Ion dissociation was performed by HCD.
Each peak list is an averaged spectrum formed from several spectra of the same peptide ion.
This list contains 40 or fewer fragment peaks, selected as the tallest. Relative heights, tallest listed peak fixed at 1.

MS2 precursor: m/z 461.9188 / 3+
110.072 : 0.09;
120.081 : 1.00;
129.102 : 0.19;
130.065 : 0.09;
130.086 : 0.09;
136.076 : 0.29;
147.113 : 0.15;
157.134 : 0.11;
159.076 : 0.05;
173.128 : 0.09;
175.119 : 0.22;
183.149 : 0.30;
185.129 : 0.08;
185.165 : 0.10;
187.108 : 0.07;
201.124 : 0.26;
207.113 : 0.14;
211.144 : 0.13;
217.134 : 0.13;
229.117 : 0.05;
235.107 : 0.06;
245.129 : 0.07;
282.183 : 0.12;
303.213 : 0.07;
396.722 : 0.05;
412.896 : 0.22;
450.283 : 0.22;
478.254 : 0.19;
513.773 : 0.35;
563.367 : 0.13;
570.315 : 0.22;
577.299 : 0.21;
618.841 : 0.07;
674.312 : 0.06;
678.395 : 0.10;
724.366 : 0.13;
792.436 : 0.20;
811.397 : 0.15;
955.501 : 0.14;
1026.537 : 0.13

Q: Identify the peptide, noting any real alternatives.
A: {"FPLAYNDLFKR": 0.99}

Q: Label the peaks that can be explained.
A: imm. F = 120.081, y8(2+) = 513.773, internal PL-28 = 183.149, imm. Y = 136.076, internal DL-28 = 201.124, y9(2+) = 570.315, y10(3+) = 412.896, y1 = 175.119, y3 = 450.283, y6 = 792.436, y7(2+) = 478.254, y7 = 955.501, internal AY-28 = 207.113, internal PL = 211.144, y8 = 1026.537, y4 = 563.367, a2 = 217.134, internal PLA = 282.183, internal LA-28 = 157.134, y5 = 678.395, internal LA = 185.129, y10(2+) = 618.841, y2 = 303.213, b2 = 245.129, internal AY = 235.107, internal PLAYND = 674.312, y6(2+) = 396.722, internal DL = 229.117